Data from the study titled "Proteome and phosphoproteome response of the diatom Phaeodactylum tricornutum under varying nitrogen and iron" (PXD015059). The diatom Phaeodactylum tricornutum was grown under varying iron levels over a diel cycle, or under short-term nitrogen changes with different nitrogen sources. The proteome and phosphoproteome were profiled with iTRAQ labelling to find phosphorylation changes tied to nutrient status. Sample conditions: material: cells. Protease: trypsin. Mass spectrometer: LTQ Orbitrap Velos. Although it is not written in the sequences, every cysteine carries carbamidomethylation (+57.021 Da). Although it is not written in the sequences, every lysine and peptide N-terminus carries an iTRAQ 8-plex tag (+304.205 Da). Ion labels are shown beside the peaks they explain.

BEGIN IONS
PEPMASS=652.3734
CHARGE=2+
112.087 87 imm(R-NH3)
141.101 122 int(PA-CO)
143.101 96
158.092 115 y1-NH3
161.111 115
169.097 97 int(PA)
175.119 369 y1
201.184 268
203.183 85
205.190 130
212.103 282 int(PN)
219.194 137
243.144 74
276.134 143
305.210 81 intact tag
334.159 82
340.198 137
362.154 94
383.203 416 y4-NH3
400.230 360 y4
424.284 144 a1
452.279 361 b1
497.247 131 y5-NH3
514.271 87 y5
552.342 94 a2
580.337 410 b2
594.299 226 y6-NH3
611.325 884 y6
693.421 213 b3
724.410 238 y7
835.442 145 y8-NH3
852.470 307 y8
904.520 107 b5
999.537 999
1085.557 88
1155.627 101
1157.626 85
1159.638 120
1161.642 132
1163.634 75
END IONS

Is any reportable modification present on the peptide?
No, none to report.

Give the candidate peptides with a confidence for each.
FQLPNPAGR
Est. probability: 99%

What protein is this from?
Metacaspase (PHATRDRAFT_48151, B7G659), residues 96 to 104.